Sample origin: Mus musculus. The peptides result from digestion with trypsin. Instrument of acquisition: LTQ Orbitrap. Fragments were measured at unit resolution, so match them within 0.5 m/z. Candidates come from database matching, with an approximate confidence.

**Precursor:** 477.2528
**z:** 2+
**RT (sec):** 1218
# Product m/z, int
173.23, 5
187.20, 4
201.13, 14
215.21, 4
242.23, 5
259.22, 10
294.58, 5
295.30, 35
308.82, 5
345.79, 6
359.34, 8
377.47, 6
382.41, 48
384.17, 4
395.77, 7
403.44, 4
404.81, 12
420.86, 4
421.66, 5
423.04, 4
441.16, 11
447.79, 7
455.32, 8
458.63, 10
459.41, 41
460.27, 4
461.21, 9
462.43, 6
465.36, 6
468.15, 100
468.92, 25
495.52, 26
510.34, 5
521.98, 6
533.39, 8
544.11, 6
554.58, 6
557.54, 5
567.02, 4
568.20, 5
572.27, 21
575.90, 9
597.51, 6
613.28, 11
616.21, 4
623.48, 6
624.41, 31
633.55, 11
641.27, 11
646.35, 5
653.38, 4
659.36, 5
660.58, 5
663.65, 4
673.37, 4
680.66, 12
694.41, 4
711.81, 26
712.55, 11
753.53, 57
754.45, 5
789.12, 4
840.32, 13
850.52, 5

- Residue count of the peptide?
  It has 9 residues.

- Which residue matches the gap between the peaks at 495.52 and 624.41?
  Here the gap is 128.89, a match for glutamate (E) with its residue mass of 129.04.

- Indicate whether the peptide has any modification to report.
  Yes, the peptide has a heavy SILAC label on R9.

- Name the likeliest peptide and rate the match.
  1) LSEELSGGR(+6) (almost certain)

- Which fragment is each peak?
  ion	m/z
a2	173.23
b2	201.13
y3	295.30
y4	382.41
b4-H2O	441.16
b4	459.41
b4 M+1	460.27
precursor-H2O^2	468.15
y5	495.52
b5	572.27
y6	624.41
b6	659.36
y7	753.53
y7 M+1	754.45
y8	840.32

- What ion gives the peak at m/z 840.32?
  Ion y8 is the peak at m/z 840.32: the last 8 residues (SEELSGGR), charge 1+.

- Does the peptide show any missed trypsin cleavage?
  No site was missed.

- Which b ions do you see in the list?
  b2, b4, b5 and b6.